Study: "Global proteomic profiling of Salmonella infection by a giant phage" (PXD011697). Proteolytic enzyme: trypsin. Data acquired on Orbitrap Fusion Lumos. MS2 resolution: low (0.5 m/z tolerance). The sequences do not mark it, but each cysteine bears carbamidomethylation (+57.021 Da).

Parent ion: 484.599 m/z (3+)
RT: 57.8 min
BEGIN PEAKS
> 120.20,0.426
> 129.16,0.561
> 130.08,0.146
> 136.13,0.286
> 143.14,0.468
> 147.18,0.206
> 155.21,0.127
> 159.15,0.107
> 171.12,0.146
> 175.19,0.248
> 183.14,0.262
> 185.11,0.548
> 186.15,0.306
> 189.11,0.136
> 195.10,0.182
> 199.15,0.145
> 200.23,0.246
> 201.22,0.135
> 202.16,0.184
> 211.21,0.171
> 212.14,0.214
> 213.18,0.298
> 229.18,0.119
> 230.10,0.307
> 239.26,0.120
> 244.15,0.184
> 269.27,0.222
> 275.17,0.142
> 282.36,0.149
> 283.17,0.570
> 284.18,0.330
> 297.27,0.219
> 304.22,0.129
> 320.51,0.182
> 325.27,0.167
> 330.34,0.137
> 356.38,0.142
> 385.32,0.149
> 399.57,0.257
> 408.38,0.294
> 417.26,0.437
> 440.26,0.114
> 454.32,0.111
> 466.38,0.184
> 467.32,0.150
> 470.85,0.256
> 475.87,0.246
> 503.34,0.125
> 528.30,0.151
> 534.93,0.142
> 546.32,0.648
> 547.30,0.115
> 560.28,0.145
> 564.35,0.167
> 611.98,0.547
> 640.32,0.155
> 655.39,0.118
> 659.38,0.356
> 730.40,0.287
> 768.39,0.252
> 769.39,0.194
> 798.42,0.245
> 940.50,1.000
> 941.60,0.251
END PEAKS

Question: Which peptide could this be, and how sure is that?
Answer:
#1 DNPGKPLALEIER - 99%

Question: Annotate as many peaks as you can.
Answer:
ion	m/z
y1	175.19
a2	202.16
b2	230.10
y2	304.22
y5++	330.34
y3	417.26
y8++	470.85
y4-H2O	528.30
y9++	534.93
y4	546.32
y4 iso1	547.30
y11++	611.98
y5	659.38
y6	730.40
y8	940.50
y8 iso1	941.60

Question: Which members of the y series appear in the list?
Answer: y1, y2, y3, y4, y5, y6, y8, y9 and y11.

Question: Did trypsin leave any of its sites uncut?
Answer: No site was missed.